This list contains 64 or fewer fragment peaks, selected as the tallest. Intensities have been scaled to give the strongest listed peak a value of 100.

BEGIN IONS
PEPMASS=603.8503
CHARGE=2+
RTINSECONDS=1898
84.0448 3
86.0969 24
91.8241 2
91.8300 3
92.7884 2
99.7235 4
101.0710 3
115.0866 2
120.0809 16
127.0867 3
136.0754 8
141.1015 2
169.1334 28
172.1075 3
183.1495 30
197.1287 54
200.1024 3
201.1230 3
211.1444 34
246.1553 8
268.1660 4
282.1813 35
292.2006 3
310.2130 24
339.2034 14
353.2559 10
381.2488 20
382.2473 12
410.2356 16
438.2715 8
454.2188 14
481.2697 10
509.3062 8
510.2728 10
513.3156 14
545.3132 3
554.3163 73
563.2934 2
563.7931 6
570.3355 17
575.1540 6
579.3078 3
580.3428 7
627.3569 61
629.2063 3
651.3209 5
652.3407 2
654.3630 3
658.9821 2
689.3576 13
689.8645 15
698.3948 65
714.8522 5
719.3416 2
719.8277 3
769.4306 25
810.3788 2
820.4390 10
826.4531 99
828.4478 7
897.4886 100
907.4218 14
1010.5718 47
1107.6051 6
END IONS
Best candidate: VPLAGAAGGPGIGR[Methyl]
Estimated probability: 99%
Modifications: methylation on R14
Chemical formula: C53H91N17O15
Calculated monoisotopic mass: 1205.6881 Da
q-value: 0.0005
Neutral mass: 1205.686 Da
Peak labels: {"86.0969": "immonium L/I", "169.1334": "a2", "172.1075": "y1-NH3", "183.1495": "internal PL-CO", "197.1287": "b2", "200.1024": "internal AGA", "211.1444": "internal PL", "246.1553": "y2", "268.1660": "internal PGI", "282.1813": "internal PLA", "292.2006": "b3-H2O", "310.2130": "b3", "339.2034": "internal PLAG", "353.2559": "a4", "381.2488": "b4", "438.2715": "b5", "509.3062": "b6", "513.3156": "y5", "554.3163": "y13^2", "570.3355": "y6", "580.3428": "b7", "627.3569": "y7", "698.3948": "y8", "769.4306": "y9", "826.4531": "y10", "897.4886": "y11", "1010.5718": "y12"}

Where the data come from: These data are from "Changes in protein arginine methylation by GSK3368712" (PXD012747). Sample organism: Homo sapiens. The digest was prepared with trypsin. The peptide ions were fragmented by HCD.